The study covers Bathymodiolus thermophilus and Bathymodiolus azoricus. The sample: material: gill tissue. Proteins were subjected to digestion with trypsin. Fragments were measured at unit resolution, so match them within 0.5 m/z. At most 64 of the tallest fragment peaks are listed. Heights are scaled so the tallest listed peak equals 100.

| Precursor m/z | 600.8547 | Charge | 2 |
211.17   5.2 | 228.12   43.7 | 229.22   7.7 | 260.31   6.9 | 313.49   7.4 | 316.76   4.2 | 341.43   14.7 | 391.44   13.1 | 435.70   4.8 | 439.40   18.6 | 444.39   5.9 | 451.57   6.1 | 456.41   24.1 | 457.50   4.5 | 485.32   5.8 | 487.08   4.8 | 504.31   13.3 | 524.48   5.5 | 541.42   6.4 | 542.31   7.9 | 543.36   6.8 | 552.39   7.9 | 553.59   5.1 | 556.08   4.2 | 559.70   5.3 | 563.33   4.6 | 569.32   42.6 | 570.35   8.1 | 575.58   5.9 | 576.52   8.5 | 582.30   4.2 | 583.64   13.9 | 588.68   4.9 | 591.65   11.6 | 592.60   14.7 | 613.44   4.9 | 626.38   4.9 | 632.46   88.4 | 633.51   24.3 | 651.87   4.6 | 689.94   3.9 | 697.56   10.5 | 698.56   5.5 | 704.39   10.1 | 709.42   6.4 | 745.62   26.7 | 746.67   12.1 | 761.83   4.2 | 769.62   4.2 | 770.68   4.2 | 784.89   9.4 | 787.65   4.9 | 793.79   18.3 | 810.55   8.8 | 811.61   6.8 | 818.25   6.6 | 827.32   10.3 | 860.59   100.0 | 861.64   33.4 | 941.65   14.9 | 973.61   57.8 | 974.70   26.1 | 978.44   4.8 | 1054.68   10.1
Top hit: LNIDIGALMIK (almost certain, 99%)
Mods: none; Formula: C54H97N13O15S; Precursor mass error: +0.1 ppm
Fragment assignments: 860.59 = y8; 632.46 = y6; 973.61 = y9; 228.12 = b2; 569.32 = b5; 861.64 = y8 13C; 745.62 = y7; 974.70 = y9 13C; 633.51 = y6 13C; 456.41 = b4; 439.40 = b4-NH3; 941.65 = b9; 341.43 = b3; 504.31 = y4; 391.44 = y3; 746.67 = y7 13C; 697.56 = b7; 1054.68 = b10; 810.55 = b8; 570.35 = b5 13C; 552.39 = b5-NH3; 260.31 = y2; 541.42 = a5; 575.58 = y5; 698.56 = b7 13C; 211.17 = b2-NH3; 626.38 = b6; 457.50 = b4 13C; 316.76 = y6^2